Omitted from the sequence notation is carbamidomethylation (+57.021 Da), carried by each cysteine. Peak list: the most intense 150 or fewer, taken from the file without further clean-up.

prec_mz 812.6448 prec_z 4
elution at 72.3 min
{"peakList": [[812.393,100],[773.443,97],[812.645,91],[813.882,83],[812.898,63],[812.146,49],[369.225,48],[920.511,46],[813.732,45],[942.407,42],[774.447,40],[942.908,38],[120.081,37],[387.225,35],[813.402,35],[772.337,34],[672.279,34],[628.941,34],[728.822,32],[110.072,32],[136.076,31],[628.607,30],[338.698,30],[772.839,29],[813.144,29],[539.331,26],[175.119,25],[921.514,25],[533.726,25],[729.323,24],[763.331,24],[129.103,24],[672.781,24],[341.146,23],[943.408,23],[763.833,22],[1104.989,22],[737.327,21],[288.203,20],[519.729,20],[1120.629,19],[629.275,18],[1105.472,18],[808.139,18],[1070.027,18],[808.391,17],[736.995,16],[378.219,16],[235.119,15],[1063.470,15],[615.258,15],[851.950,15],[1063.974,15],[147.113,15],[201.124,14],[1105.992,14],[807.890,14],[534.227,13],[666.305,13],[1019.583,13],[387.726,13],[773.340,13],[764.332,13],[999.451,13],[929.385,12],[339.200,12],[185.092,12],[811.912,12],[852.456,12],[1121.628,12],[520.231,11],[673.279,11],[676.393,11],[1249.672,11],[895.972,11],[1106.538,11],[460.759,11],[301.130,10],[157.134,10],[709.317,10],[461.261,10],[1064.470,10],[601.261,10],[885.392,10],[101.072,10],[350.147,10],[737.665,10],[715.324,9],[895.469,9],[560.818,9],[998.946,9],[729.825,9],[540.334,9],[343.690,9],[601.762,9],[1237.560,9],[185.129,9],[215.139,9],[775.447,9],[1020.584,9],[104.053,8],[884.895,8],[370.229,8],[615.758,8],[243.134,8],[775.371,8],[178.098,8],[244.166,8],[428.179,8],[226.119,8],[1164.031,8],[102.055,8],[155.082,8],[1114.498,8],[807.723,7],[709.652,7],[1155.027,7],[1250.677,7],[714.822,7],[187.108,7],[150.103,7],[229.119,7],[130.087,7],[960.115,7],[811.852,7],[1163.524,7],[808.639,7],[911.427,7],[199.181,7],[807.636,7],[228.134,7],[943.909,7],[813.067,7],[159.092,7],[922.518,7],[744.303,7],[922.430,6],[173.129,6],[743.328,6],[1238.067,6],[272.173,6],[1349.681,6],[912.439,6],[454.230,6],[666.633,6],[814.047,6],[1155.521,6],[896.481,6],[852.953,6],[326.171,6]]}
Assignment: [Acetyl]-HGDQHEGQHYNISPQDLETVFPHGLPPR (fairly confident)
Elemental formula: C143H207N43O45
Theoretical neutral mass: 3246.5231 Da
Precursor error: +8.3 ppm
Explained intensity: 39%
Protein match: Small ribosomal subunit protein mS29 (DAP3, P51398)
Residues: 59-86
Taxon: Homo sapiens
Measured neutral mass: 3246.550 Da
Stretches of unproven order: H1-I12, P14-L17, G24-L25
Peak annotations: y_7 at 773.44 | precursor^4+ at 812.65 | precursor^4+ iso1 at 812.90 | y_3 at 369.23 | y_8 at 920.51 | y_7 iso1 at 774.45 | imm F at 120.08 | y_7^2+ at 387.23 | precursor^4+ iso3 at 813.40 | imm H at 110.07 | imm Y at 136.08 | y_6^2+ at 338.70 | precursor^4+ iso2 at 813.14 | y_5 at 539.33 | y_1 at 175.12 | y_8 iso1 at 921.51 | int. PQD at 341.15 | y_10 at 1120.63 | precursor-18^4+ at 808.14 | precursor-17^4+ at 808.39 | y_15^2+ at 851.95 | y_9 at 1019.58 | y_7^2+ iso1 at 387.73 | y_6^2+ iso1 at 339.20 | y_15^2+ iso1 at 852.46 | y_10 iso1 at 1121.63 | y_6 at 676.39 | y_11 at 1249.67 | y_16^2+ iso1 at 895.97 | y_8^2+ at 460.76 | y_8^2+ iso1 at 461.26 | imm Q at 101.07 | y_16^2+ at 895.47 | y_10^2+ at 560.82 | y_5 iso1 at 540.33 | y_7 iso2 at 775.45 | y_9 iso1 at 1020.58 | y_3 iso1 at 370.23 | int. SPQD at 428.18 | imm E at 102.06 | y_11 iso1 at 1250.68 | precursor-17^4+ iso1 at 808.64 | y_8 iso2 at 922.52 | y_2 at 272.17 | int. PQDL at 454.23 | y_16^2+ iso2 at 896.48 | y_15^2+ iso2 at 852.95

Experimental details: The analysed material came from Homo sapiens. Experimental condition: material: bladder tissue; method: LC-MS/MS, Q Exactive HF. Enzyme used for proteolysis: trypsin. Fragmentation: HCD.